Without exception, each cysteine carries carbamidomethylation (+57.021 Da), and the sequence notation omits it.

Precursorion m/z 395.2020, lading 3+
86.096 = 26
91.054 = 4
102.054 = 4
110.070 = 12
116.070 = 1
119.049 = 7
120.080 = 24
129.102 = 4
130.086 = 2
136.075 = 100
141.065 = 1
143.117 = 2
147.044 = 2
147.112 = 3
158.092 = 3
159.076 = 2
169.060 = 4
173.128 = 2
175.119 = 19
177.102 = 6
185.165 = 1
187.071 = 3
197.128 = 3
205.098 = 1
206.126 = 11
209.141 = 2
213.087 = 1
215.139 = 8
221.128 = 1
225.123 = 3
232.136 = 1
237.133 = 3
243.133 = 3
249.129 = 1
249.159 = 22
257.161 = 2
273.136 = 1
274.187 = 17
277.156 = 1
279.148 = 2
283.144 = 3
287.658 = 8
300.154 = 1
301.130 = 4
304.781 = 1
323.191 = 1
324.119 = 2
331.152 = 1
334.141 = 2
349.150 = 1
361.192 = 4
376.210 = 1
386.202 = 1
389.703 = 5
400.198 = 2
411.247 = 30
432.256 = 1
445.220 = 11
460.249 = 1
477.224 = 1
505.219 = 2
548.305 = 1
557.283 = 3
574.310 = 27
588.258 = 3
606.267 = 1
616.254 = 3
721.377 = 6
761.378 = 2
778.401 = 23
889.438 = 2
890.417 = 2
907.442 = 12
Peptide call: YIEGFYHVR (prob. 99%)
Modified residues: none
Precursor mass error: +1.7 ppm
Matched intensity: 87%
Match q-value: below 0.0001
Protein match: RING-type E3 ubiquitin transferase (TGME49_305940, A0A125YUW2)
Protein positions: 168-176
Species: Toxoplasma gondii
Precursor neutral mass: 1182.584 Da
What each peak is: 86.096 = imm. L/I, 102.054 = imm. E, 110.070 = imm. H, 120.080 = imm. F, 136.075 = imm. Y, 158.092 = y1-NH3, 159.076 = internal-EG-CO, 169.060 = internal-EG-H2O, 175.119 = y1, 177.102 = internal-GF-CO, 187.071 = internal-EG, 205.098 = internal-GF, 206.126 = y3++, 209.141 = internal-HV-CO, 215.139 = internal-IE-CO, 225.123 = internal-IE-H2O, 237.133 = internal-HV, 243.133 = internal-IE, 249.159 = a2, 257.161 = y2-NH3, 273.136 = internal-YH-CO, 274.187 = y2, 277.156 = b2, 279.148 = y4-NH3++, 287.658 = y4++, 300.154 = internal-IEG, 301.130 = internal-YH, 334.141 = internal-EGF, 361.192 = y5++, 389.703 = y6++, 400.198 = internal-YHV, 411.247 = y3, 445.220 = y7-H2O++, 505.219 = internal-GFYH, 557.283 = y4-NH3, 574.310 = y4, 721.377 = y5, 761.378 = y6-NH3, 778.401 = y6, 889.438 = y7-H2O, 890.417 = y7-NH3, 907.442 = y7

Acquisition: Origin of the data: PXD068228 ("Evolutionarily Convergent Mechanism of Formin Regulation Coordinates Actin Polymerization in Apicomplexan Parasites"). The biological material was derived from Toxoplasma gondii ME49. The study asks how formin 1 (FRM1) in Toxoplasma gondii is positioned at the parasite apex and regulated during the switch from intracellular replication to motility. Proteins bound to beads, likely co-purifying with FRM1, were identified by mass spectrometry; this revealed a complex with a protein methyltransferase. The sample: strain: ME49; extract: in-gel tryptic digest. Proteins were cut into peptides with trypsin. Spectra were acquired on Orbitrap Eclipse.